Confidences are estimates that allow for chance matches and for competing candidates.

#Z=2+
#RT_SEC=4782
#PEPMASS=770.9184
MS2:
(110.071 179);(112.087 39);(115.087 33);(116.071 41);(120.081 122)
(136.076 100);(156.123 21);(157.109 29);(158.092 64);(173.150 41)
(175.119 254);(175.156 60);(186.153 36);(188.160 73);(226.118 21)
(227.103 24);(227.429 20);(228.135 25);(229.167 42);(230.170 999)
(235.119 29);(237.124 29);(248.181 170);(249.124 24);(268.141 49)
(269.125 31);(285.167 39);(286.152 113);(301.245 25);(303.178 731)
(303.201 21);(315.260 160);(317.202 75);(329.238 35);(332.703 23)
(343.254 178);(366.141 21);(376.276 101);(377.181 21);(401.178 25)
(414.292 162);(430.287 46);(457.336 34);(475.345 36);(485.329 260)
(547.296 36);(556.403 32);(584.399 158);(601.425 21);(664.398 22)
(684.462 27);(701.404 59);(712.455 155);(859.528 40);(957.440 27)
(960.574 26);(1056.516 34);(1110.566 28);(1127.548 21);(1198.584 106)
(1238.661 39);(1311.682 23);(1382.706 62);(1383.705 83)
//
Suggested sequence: [+229.1629]-IAAVQFTYDQR
How sure: 99%
Chemical formula: C67[13C]4H110N17[15N]O20 | Theoretical neutral mass: 1539.8248 Da | Bonds covered: 9 of 10 | Organism: Homo sapiens | Precursor neutral mass: 1539.822 Da
Marked peaks: immonium R-NH3 (112.087); immonium F (120.081); immonium Y (136.076); y1-H2O+ (157.109); y1-NH3+ (158.092); y1+ (175.119); internal-VQ (228.135); cleaved tag (230.170); internal-FT (249.124); y2-H2O+ (285.167); y2-NH3+ (286.152); y2+ (303.178); a1+ (315.260); b1+ (343.254); internal-QFT (377.181); y3-NH3+ (401.178); b2+ (414.292); a3+ (457.336); b3+ (485.329); a4+ (556.403); b4+ (584.399); a5+ (684.462); b5+ (712.455); b6+ (859.528); y7+ (957.440); b7+ (960.574); y8+ (1056.516); y9+ (1127.548); y10+ (1198.584); b9+ (1238.661)

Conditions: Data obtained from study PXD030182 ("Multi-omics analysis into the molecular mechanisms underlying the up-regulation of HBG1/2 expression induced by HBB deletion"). Sample origin: Homo sapiens. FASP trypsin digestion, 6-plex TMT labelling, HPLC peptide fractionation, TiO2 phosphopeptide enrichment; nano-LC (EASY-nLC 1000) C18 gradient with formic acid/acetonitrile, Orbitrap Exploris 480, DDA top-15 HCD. The sample: strain: HUDEP2; material: cells; mixed conditions: wild type and HBB knockout. Protease used: trypsin. Fragmentation: HCD.